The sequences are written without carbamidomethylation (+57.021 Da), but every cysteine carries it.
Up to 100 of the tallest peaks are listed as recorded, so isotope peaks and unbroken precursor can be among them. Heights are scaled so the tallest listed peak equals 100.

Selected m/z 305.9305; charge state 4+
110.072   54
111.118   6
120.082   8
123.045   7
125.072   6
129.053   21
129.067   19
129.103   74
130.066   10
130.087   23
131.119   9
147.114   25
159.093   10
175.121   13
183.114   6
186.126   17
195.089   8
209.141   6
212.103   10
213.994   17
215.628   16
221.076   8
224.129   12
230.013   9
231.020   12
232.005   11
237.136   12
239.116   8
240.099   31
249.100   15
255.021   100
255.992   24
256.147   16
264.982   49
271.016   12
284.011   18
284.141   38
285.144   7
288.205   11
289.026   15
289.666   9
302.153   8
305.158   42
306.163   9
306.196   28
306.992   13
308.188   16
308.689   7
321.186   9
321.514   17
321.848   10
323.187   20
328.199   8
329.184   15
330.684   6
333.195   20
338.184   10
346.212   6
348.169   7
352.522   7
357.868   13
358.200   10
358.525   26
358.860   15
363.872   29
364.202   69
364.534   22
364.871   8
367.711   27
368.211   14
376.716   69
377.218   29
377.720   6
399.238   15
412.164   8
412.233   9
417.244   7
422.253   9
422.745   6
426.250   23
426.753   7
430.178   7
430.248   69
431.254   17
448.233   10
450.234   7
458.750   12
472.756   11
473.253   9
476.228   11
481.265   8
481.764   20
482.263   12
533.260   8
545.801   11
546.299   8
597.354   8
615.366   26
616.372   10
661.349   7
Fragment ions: 147.114 y1, 333.195 y2, 430.248 y3, 215.628 y3++, 615.366 y5, 308.188 y5++, 376.716 y6++, 426.250 y7++, 129.103 y1-H2O, 130.087 y1-NH3, 481.764 y8-NH3++, 545.801 y9-NH3++, 323.187 internal HGK, 422.253 internal VHGK, 110.072 imm(H), 159.093 imm(W), 308.689 y5++ M+1, 377.218 y6++ M+1, 377.720 y6++ M+2, 426.753 y7++ M+1, 431.254 y3 M+1, 482.263 y8-NH3++ M+1, 546.299 y9-NH3++ M+1, 616.372 y5 M+1
Matches:
1) LQQVHGKPWK (prob. 99%)
Modified residues: none | Precursor error: +8.4 ppm | Bonds covered: 6 of 9 | From protein: tRNA wybutosine-synthesizing protein 2 homolog (TRMT12, Q53H54) | Protein's organism: Homo sapiens | Stretches of unproven order: L1-Q3, G6-K7

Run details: The sample material stems from Homo sapiens. Spectra were acquired by HCD fragmentation.